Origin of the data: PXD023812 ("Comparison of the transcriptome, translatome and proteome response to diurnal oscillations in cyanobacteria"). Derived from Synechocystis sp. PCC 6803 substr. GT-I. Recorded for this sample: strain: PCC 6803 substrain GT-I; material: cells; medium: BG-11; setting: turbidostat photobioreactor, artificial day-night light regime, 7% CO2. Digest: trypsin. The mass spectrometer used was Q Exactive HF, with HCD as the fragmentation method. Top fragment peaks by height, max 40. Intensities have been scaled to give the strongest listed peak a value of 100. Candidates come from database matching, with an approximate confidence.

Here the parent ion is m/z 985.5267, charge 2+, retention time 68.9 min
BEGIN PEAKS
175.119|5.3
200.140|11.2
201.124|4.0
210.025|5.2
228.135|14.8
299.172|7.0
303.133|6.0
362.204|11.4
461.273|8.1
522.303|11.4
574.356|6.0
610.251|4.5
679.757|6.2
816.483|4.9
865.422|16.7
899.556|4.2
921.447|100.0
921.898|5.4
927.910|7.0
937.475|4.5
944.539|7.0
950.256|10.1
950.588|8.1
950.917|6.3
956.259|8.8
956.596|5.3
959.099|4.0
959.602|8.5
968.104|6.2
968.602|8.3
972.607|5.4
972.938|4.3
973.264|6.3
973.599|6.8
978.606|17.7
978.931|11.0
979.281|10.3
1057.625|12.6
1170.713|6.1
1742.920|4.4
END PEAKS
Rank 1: NLAEDEQLLQELLVNTK
How sure: 99%
Close rivals: none found
Modified residues: none
Monoisotopic mass: 1969.0368 Da
Mass error: +1.0 ppm
Intensity explained: 23%
Bonds covered: 9 of 16
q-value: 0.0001
From protein: Anthranilate synthase component I-like protein (trpE2, P74130)
Residues: 313-329
Taxon: Synechocystis sp.
Neutral mass: 1969.039 Da
Annotated peaks: {"a2": 200.140, "b2": 228.135, "b3": 299.172, "y3": 362.204, "y4": 461.273, "y5": 574.356, "y7": 816.483, "y8": 944.539, "y9": 1057.625, "y10": 1170.713, "y15": 1742.920}